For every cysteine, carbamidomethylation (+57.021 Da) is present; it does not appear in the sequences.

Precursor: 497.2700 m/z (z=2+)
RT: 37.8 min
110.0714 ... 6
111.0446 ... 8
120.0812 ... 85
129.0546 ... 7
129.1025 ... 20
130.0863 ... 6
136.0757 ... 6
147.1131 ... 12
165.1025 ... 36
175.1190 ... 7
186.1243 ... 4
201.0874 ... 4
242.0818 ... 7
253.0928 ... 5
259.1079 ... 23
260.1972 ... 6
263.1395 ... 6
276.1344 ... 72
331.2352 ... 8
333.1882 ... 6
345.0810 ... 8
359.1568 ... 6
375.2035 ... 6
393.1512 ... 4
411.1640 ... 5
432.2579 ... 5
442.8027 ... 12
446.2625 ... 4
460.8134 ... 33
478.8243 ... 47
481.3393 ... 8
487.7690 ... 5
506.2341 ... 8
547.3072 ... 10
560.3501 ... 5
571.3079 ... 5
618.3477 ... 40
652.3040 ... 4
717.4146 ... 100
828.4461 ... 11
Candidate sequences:
  FQVATDALK picked at isotope +1 - strong
PTMs: none
Molecular formula: C45H73N11O14
Monoisotopic mass: 991.5338 Da
Intensity explained: 63%
Protein: Nuclear mitotic apparatus protein 1 (NUMA1, Q14980)
Location: 1700-1708
Taxon: Homo sapiens
Precursor neutral mass: 992.525 Da (M+1 peak)
Residues the ladder does not order: F1-Q2
Assigned peaks: 120.08 = immonium F; 129.10 = y1-H2O; 130.09 = y1-NH3; 147.11 = y1; 259.11 = b2-NH3; 260.20 = y2; 276.13 = b2; 331.24 = y3; 359.16 = internal ATDA; 375.20 = b3; 446.26 = y4; 487.77 = precursor-H2O++; 547.31 = y5; 618.35 = y6; 717.41 = y7; 828.45 = y8-NH3

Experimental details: This one is from Homo sapiens. Protein digestion was performed with trypsin. Fragmentation = HCD.